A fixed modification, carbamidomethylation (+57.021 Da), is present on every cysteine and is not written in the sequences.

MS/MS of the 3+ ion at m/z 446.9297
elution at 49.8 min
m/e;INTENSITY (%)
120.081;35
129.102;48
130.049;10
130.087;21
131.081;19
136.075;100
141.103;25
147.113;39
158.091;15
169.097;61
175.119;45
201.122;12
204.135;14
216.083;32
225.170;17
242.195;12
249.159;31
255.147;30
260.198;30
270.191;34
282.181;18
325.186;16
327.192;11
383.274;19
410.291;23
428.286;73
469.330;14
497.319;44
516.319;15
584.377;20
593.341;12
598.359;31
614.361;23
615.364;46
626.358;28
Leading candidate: RLLNEEGVPAIK - 99%
Mods: none | Chemical formula: C59H103N17O18 | Calculated mass: 1337.7667 Da | Explained intensity: 42% | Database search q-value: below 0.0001 | From protein: Na(+)-translocating NADH-quinone reductase subunit C (nqrC, B4EUT6) | Location: 197-208 | Protein's organism: Proteus mirabilis | Neutral mass: 1337.767 Da
Interpreted peaks: 147.113: y1+ | 260.198: y2+ | 428.286: y4+ | 584.377: y6+ | 270.191: b2+ | 383.274: b3+ | 497.319: b4+ | 249.159: b4++ | 626.358: b5+ | 129.102: y1-H2O+ | 130.087: y1-NH3+ | 242.195: a2+ | 282.181: PAI internal | 325.186: GVPA internal

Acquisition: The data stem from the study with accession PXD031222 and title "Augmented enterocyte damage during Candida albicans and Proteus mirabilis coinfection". Organisms in this study: Candida albicans and Proteus mirabilis HI4320. Sample details: strain: HI4320; medium: KBM cell culture medium; treatment: none (unconditioned medium); time: 5 h. Enzymatic digestion was performed using trypsin. Analysis was carried out on Q Exactive HF.